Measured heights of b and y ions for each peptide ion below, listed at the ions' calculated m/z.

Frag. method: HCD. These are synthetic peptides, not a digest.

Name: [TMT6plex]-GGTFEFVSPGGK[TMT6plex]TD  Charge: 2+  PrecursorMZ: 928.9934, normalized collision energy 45
287.192:22 = b1 | 344.213:26 = b2 | 445.261:50 = b3 | 495.277:1 = y8(2+) | 592.329:39 = b4 | 649.372:11 = y4
706.393:9 = y5 | 721.372:100 = b5 | 803.446:27 = y6 | 868.440:36 = b6 | 890.478:9 = y7 | 967.509:8 = b7
989.547:2 = y8 | 1054.541:4 = b8

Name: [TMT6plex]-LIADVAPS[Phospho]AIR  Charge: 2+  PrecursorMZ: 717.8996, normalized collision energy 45
175.119:64 = y1 | 288.203:6 = y2 | 343.254:95 = b1 | 456.338:32 = b2 | 527.375:15 = b3 | 642.402:100 = b4
741.471:27 = b5 | 812.508:24 = b6

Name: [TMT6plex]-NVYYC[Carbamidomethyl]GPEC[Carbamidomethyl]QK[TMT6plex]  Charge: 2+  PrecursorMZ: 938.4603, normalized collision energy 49
344.213:100 = b1 | 376.276:12 = y1 | 443.282:39 = b2 | 504.334:4 = y2 | 606.345:18 = b3 | 664.365:5 = y3
769.408:4 = b4 | 890.460:1 = y5 | 929.439:1 = b5 | 947.482:2 = y6

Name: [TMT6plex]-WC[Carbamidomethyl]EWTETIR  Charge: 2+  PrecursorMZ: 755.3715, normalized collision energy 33
175.119:100 = y1 | 288.203:12 = y2 | 389.251:50 = y3 | 416.250:43 = b1 | 518.293:7 = y4 | 576.280:16 = b2
619.341:10 = y5 | 705.323:47 = b3 | 805.420:30 = y6 | 891.402:23 = b4 | 934.463:11 = y7 | 992.450:16 = b5
1094.494:33 = y8 | 1121.492:24 = b6 | 1222.540:17 = b7 | 1335.624:8 = b8